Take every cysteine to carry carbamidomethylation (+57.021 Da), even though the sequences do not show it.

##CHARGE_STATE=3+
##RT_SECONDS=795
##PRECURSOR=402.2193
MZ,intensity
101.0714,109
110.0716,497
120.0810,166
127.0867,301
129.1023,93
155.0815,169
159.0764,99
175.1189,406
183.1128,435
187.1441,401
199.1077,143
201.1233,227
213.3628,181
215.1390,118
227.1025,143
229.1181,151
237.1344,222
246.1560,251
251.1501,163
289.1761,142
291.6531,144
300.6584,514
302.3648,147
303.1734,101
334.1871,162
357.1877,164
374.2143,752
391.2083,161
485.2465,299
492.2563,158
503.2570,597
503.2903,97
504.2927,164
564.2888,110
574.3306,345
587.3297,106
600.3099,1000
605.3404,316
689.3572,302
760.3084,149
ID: GPVHLTPEQAR (very high, 99%)
Modified residues: none
Chemical formula: C52H85N17O16
Monoisotopic mass: 1203.6360 Da
Mass error: +0.0 ppm
Backbone bonds with an ion: 8 of 10
Stretches of unproven order: G1-P2, V3-H4
Ion assignments: 101.0714 = immonium Q, 110.0716 = immonium H, 127.0867 = a2, 155.0815 = b2, 175.1189 = y1, 187.1441 = int(LT-CO), 199.1077 = int(TP), 215.1390 = int(LT), 227.1025 = int(PE), 237.1344 = int(VH), 246.1560 = y2, 251.1501 = int(HL), 291.6531 = y5-H2O 2+, 300.6584 = y5 2+, 303.1734 = b6 2+, 334.1871 = int(PVH), 357.1877 = y3-NH3, 374.2143 = y3, 391.2083 = b4, 485.2465 = y4-H2O, 503.2570 = y4, 504.2927 = b5, 587.3297 = b6-H2O, 600.3099 = y5, 605.3404 = b6

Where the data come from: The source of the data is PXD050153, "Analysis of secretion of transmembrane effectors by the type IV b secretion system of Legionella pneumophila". Source organism: Legionella pneumophila. Peptides were produced with trypsin as the protease. These are HCD spectra acquired on Q Exactive.